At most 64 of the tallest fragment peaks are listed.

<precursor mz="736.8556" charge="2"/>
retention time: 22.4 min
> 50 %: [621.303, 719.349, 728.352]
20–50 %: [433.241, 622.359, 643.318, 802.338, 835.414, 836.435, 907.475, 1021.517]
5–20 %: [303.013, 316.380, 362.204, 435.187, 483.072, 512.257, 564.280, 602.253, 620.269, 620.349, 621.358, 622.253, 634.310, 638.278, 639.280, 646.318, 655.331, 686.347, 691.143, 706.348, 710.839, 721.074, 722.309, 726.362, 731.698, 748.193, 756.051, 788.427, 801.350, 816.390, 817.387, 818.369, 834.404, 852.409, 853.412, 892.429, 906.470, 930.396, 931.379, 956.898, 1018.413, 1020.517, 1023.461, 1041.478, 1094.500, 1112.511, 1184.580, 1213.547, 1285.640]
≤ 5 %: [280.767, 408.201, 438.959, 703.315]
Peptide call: STTYNATIGMATNK - secure, 99%
Modifications: none | Precursor error: -0.7 ppm | Intensity explained: 21% | Order not shown by the fragments: S1-Y4, T7-I8, T12-K14
Peaks accounted for: y6 (621.303), y4 (433.241), y3 (362.204), y5 (564.280), y9 (906.470), y10 (1020.517), b8-H2O (834.404), b8 (852.409), y12-NH3^2 (634.310), b6 (638.278), b4-H2O (435.187), b6-H2O (620.269)

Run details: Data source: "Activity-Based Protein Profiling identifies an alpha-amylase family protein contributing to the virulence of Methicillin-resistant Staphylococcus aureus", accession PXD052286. organism=Staphylococcus aureus. Sample details: strain: USA300 JE2; material: cells; medium: tryptic soy agar with 100 mM MgCl2; time: 24 h growth; extract: streptavidin enrichment of probe-labelled proteins. The sample was digested using trypsin. Mass spectrometer LTQ Orbitrap, fragmentation CID.